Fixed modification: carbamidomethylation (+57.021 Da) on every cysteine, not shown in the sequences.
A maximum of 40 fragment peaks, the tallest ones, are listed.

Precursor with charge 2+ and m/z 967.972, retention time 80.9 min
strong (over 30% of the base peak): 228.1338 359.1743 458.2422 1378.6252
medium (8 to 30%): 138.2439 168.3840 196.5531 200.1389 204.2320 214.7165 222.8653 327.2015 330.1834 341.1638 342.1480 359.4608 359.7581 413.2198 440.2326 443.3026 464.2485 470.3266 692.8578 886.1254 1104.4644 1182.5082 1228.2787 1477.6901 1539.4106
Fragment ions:
1182.5082	y10
1378.6252	y12 +PV
1477.6901	y13 +V
228.1338	b2 +QV
359.1743	b3 +M
458.2422	b4 +V
341.1638	b3-18
342.1480	b3-17
440.2326	b4-18
200.1389	a2
330.1834	VMV internal
Assignment: QVMVVPVGPTCEEYAQK
Est. probability: 90%
Calculated monoisotopic mass: 1933.9278 Da
Explained intensity: 62%
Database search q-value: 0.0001
Organism: Sparus aurata
Measured neutral mass: 1933.929 Da

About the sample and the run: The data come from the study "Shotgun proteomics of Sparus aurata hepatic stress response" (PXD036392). The biological material was derived from Sparus aurata. Protease: trypsin. For these measurements the instrument was Q Exactive.